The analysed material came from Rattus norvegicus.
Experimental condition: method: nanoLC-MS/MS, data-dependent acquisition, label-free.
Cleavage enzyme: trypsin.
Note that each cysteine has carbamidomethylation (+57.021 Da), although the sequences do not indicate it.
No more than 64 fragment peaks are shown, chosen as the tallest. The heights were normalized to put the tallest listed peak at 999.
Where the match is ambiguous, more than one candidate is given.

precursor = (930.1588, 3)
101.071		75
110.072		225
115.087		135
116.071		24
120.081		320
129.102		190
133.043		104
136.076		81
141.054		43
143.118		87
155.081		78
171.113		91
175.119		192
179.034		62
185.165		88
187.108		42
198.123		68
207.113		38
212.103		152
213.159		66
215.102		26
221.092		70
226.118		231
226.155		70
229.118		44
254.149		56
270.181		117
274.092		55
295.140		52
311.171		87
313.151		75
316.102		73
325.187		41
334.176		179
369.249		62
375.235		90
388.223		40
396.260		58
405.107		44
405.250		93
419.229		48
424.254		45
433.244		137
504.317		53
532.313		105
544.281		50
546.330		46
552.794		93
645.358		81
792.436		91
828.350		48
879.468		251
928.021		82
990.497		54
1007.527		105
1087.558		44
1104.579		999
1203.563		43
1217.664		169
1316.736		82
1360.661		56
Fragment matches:
175.119: y1 +R
375.235: y3 +SL
792.436: y7
879.468: y8 +S
1007.527: y9 +Q
1104.579: y10 +P
552.794: y10++
1217.664: y11 +L
1316.736: y12 +V
221.092: b2 +YG
334.176: b3 +I
433.244: b4 +V
532.313: b5 +V
1203.563: b11
990.497: y9-NH3
1087.558: y10-NH3
544.281: y10-NH3++
405.250: a4
504.317: a5
143.118: internal GI-CO
155.081: internal PG
171.113: internal GI
185.165: internal IV-CO
187.108: internal VS
198.123: internal PQ-CO
213.159: internal IV
226.118: internal PQ
229.118: internal ID
254.149: internal PGV
270.181: internal GIV
295.140: internal PQS-H2O
311.171: internal PGVG
313.151: internal PQS
369.249: internal GIVV
405.107: internal DEC
424.254: internal PGVGI
101.071: imm. Q
120.081: imm. F
133.043: imm. C(cam)
136.076: imm. Y
First choice: YGIVVIDECPGVGIVLPQSFGNVSLR
Estimated confidence: 99%
Mods: only the fixed ones; Formula: C126H202N32O37S; Calculated mass: 2787.4629 Da; Precursor mass error: -3.0 ppm; Share of listed intensity explained: 75%; Cleavages seen: 13 of 25; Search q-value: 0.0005; Protein: Beta-glucuronidase (Gusb, P06760); Order taken from the database: Y1-G2, I6-G11, V12-I14, F20-V23, S24-L25